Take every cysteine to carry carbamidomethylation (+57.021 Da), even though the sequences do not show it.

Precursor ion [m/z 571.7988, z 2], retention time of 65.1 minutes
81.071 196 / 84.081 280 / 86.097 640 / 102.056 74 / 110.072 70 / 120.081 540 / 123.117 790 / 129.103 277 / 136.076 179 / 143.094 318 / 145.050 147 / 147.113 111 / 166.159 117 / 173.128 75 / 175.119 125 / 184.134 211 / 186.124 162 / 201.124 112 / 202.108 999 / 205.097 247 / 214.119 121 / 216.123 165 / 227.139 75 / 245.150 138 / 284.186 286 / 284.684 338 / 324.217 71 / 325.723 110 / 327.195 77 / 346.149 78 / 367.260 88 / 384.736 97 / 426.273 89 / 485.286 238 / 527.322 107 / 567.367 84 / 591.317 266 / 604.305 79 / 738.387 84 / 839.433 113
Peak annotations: {"y1": 147.113, "y5": 591.317, "y6": 738.387, "y7": 839.433, "b2": 205.097, "y1-H2O": 129.103, "y5-CH4SO": 527.322, "immonium K-NH3": 84.081, "immonium L/I": 86.097, "immonium F": 120.081}
Plausible peptides:
- FGVTFPIM[Oxidation]SK (prob. 0.99)
PTMs: oxidation on M8; Theoretical neutral mass: 1141.5842 Da; Precursor mass error: -1.0 ppm; Share of listed intensity explained: 32%; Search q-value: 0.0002; Stretches of unproven order: F1-G2, P6-S9

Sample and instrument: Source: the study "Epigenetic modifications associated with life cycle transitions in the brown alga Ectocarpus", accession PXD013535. Source organism: Ectocarpus siliculosus. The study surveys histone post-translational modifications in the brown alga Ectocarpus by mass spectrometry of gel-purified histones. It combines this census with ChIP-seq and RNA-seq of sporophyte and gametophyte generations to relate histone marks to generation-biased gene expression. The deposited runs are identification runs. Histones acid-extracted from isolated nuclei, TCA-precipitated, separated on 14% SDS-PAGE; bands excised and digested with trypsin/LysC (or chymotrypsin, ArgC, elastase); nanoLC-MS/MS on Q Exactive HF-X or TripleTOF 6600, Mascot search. Conditions of this sample: strain: Ec32; material: histones from isolated nuclei; extract: acid-extracted histones, SDS-PAGE gel band, protease digest. Digested with trypsin. Spectra were recorded on Q Exactive HF-X using HCD fragmentation.